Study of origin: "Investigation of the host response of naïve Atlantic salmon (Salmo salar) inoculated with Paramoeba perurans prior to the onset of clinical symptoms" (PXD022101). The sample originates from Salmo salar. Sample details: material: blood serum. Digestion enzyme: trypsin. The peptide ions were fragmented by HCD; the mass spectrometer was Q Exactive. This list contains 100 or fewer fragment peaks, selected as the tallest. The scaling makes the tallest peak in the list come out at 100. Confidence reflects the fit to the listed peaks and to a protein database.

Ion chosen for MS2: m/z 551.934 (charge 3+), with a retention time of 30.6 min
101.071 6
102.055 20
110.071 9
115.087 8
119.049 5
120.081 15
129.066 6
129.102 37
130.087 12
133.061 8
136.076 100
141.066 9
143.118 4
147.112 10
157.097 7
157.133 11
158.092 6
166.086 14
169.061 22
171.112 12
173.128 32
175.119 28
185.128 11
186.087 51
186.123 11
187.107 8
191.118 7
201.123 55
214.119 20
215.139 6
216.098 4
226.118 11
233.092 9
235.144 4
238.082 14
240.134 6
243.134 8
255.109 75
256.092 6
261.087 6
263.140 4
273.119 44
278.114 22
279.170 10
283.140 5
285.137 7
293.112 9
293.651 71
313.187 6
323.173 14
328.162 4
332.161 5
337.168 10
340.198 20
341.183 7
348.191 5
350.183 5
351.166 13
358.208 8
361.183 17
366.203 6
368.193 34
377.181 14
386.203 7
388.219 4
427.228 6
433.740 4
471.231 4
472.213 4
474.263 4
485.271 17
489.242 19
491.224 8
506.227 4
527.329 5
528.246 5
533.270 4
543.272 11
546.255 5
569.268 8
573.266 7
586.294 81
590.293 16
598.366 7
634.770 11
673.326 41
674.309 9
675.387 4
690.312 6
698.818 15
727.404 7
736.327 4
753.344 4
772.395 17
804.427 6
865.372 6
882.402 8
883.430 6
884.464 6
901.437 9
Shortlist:
- YNVNVYEVSPQGER: 99%
Modifications: none; Theoretical neutral mass: 1652.7794 Da; Bonds covered: 11 of 13; Measured neutral mass: 1652.780 Da
Annotation: 175.119 -> y1, 361.183 -> y3, 489.242 -> y4, 586.294 -> y5, 293.651 -> y5++, 673.326 -> y6, 337.168 -> y6++, 772.395 -> y7, 901.437 -> y8, 278.114 -> b2, 377.181 -> b3, 491.224 -> b4, 590.293 -> b5, 882.402 -> b7, 158.092 -> y1-NH3, 471.231 -> y4-H2O, 472.213 -> y4-NH3, 569.268 -> y5-NH3, 285.137 -> y5-NH3++, 328.162 -> y6-H2O++, 883.430 -> y8-H2O, 261.087 -> b2-NH3, 573.266 -> b5-NH3, 736.327 -> b6-NH3, 865.372 -> b7-NH3, 546.255 -> precursor-NH3+++, 283.140 -> internal PQG, 313.187 -> internal VNV, 427.228 -> internal NVNV, 506.227 -> internal NVYE, 101.071 -> imm. Q, 102.055 -> imm. E, 136.076 -> imm. Y